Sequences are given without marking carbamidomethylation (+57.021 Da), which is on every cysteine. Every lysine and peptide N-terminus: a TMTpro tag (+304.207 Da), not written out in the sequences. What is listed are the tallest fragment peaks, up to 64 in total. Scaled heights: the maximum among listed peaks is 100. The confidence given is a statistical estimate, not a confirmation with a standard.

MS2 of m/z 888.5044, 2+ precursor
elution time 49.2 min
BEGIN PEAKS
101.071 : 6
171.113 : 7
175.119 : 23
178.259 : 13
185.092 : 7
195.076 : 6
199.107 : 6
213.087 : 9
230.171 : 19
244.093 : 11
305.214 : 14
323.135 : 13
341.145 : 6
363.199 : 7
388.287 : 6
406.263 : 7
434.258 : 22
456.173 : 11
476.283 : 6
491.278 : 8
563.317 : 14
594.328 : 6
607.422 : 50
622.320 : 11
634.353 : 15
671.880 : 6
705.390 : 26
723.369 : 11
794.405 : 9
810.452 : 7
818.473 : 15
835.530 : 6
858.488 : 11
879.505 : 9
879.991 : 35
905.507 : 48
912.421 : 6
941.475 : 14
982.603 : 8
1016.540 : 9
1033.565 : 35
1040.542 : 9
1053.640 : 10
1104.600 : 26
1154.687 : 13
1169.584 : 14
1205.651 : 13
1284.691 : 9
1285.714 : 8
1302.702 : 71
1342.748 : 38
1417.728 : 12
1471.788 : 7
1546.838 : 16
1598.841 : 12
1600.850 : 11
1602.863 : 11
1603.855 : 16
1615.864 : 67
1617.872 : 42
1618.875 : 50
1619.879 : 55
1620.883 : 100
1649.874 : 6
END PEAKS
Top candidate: EGMTAFVEKR
How sure: 99%
Elemental formula: C66[13C]14H132N16[15N]4O22S
Theoretical neutral mass: 1774.9897 Da
Mass error: +2.6 ppm
Explained intensity: 27%
Bonds covered: 9 of 9
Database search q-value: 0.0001
From protein: Enoyl-CoA hydratase, mitochondrial (Echs1, Q8BH95)
Observed mass: 1774.994 Da
Stretches of unproven order: none
Matched peaks:
y1 175.119
y2 607.422
y4 835.530
y5 982.603
y6 1053.640
y7 1154.687
y9 1342.748
y9++ 671.880
b1 434.258
b2 491.278
b3 622.320
b4 723.369
b5 794.405
b6 941.475
b7 1040.542
b8 1169.584
a1 406.263
a3 594.328
precursor-H2O++ 879.505
precursor-NH3++ 879.991
tag ion 305.214

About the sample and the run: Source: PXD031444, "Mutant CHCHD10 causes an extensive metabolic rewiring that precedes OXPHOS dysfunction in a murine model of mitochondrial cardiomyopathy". Source organism: Mus musculus. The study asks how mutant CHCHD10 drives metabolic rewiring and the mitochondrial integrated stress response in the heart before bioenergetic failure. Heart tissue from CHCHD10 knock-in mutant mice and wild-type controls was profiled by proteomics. Experimental condition: material: heart. Proteins were digested with trypsin. Acquired on Orbitrap Fusion Lumos with HCD.